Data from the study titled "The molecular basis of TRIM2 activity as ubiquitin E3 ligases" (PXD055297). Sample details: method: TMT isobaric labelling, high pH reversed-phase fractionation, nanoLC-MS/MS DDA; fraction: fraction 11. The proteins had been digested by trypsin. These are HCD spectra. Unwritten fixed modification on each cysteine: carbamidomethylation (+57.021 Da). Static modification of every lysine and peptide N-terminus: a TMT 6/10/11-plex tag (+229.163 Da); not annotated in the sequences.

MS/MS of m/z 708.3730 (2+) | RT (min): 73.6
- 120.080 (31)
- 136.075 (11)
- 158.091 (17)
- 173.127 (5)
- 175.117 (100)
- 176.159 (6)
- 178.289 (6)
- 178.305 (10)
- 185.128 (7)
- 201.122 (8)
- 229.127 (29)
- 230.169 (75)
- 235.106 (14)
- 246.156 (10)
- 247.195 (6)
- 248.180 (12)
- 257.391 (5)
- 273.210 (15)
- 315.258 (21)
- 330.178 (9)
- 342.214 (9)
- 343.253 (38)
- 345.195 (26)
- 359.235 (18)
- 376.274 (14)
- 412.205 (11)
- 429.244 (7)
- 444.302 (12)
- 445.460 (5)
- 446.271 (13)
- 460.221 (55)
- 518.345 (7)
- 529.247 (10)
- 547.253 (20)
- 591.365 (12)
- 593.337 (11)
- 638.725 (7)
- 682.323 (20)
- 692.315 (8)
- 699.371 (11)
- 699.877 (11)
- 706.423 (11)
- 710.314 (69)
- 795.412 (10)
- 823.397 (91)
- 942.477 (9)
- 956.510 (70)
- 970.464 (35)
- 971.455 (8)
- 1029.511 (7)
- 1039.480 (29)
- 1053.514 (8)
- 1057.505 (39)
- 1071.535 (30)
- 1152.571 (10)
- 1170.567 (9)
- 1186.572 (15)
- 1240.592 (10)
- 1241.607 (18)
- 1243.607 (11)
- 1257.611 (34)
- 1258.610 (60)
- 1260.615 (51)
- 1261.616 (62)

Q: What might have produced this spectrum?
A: DDSYLFSLAR
Reliability: 0.99
Other possibilities: none found

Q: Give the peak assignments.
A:
| m/z | ion |
|---|---|
| 175.12 | y1 |
| 823.40 | b5 |
| 230.17 | cleaved tag |
| 956.51 | y8 |
| 710.31 | b4 |
| 460.22 | b2 |
| 1057.51 | b7 |
| 970.46 | b6 |
| 120.08 | F immonium |
| 1071.54 | y9 |
| 1039.48 | b7-H2O |
| 229.13 | y2-NH3 |
| 345.20 | b1 |
| 682.32 | a4 |
| 547.25 | b3 |
| 1241.61 | b9 |
| 359.24 | y3 |
| 158.09 | y1-NH3 |
| 235.11 | internal FS |
| 446.27 | y4 |
| 593.34 | y5 |
| 699.88 | p-H2O^2+ 13C |
| 706.42 | y6 |
| 136.08 | Y immonium |
| 699.37 | p-H2O^2+ |
| 529.25 | b3-H2O |
| 246.16 | y2 |
| 1152.57 | b8-H2O |
| 1170.57 | b8 |
| 342.21 | y3-NH3 |
| 1053.51 | y9-H2O |
| 201.12 | internal SL |
| 185.13 | internal LA |
| 429.24 | y4-NH3 |
| 173.13 | internal SL-CO |

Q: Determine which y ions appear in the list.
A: y1, y2, y3, y4, y5, y6, y8 and y9.

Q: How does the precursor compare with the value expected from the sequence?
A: Computed m/z 708.3720, giving +1.3 ppm error.

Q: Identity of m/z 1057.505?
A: The peak at m/z 1057.505 is b7: the first 7 residues (DDSYLFS), charge 1+.